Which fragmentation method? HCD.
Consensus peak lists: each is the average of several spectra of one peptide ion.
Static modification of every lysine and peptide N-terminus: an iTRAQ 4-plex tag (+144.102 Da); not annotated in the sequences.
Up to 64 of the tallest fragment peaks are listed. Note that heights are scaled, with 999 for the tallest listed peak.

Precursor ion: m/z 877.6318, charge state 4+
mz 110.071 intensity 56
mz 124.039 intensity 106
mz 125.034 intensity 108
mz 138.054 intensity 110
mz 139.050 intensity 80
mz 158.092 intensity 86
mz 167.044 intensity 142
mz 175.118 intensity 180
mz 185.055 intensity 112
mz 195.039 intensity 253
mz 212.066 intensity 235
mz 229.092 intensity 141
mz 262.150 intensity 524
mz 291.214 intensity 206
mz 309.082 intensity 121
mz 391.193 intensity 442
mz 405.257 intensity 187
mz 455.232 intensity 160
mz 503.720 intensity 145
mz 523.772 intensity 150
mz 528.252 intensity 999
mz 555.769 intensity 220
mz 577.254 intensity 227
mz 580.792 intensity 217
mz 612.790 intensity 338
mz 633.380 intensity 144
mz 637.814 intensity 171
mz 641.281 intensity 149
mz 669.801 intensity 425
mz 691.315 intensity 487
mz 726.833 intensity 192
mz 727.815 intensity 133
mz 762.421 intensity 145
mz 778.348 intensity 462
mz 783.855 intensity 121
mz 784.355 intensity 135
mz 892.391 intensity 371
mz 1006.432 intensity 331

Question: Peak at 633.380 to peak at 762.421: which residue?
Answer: A difference of 129.041 is observed; it matches glutamate (E), residue mass 129.043.

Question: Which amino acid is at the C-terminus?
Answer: Residue: arginine (R).

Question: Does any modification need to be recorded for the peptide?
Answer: Yes. To be listed: oxidation on M5.

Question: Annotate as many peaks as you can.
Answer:
- y1, 175.118
- y2, 262.150
- y3, 391.193
- y4, 528.252
- y5, 691.315
- y6, 778.348
- y7, 892.391
- y8, 1006.432
- y8^2, 503.720
- y9^2, 577.254
- y11^2, 641.281
- b3, 633.380
- b4, 762.421
- b5^2, 455.232
- b7^2, 555.769
- b8^2, 612.790
- b10^2, 726.833
- b11^2, 783.855
- y1-17, 158.092
- internal-NN, 229.092
- imm. H, 110.071
- b11^2+i, 784.355

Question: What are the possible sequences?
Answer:
1) SKEEM[+15.9949]SNNNNNNNSSSNGGAFNNSYHESR [very strong, 99%]

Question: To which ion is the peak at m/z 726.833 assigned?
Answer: The peak at m/z 726.833 is b10^2: the first 10 residues (SKEEMSNNNN), charge 2+.

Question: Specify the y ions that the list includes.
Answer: y1, y2, y3, y4, y5, y6, y7, y8, y9 and y11.